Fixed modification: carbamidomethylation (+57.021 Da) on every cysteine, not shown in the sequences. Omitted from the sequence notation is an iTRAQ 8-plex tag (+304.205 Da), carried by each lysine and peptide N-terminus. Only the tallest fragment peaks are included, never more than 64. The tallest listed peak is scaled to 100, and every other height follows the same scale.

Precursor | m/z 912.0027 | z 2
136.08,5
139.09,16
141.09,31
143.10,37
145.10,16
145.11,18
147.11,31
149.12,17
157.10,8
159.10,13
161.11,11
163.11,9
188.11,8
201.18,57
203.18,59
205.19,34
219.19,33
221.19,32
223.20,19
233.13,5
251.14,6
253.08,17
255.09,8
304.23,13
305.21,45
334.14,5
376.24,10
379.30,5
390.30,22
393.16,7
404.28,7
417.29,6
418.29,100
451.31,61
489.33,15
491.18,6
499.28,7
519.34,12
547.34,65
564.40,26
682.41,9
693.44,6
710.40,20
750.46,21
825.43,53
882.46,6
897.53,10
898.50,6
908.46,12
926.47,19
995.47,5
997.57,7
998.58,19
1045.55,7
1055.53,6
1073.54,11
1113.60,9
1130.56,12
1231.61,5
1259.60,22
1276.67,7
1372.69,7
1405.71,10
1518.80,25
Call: IEYDTFGELK [99%]
Modifications: only the fixed ones | Formula: C70[13C]14H131N17[15N]2O25 | Calculated mass: 1821.9974 Da | Precursor error: -3.6 ppm | Intensity explained: 46% | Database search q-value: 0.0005 | Residues the ladder does not order: none
Fragment matches: y1 +K = 451.31; y2 +L = 564.40; y3 +E = 693.44; y4 +G = 750.46; y5 +F = 897.53; y6 +T = 998.58; y7 +D = 1113.60; y8 +Y = 1276.67; y9 +E = 1405.71; b1 +I = 418.29; b2 +E = 547.34; b3 +Y = 710.40; b4 +D = 825.43; b5 +T = 926.47; b6 +F = 1073.54; b7 +G = 1130.56; b8 +E = 1259.60; b9 +L = 1372.69; b5-H2O = 908.46; b6-H2O = 1055.53; a1 = 390.30; a2 = 519.34; a3 = 682.41; a6 = 1045.55; a8 = 1231.61; int. FGE = 334.14; imm(Y) = 136.08

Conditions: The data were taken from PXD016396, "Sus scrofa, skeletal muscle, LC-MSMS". In terms of species, the sample is from Sus scrofa domesticus. Peptides were produced with trypsin as the protease. Instrument: Orbitrap Fusion; fragmentation: HCD.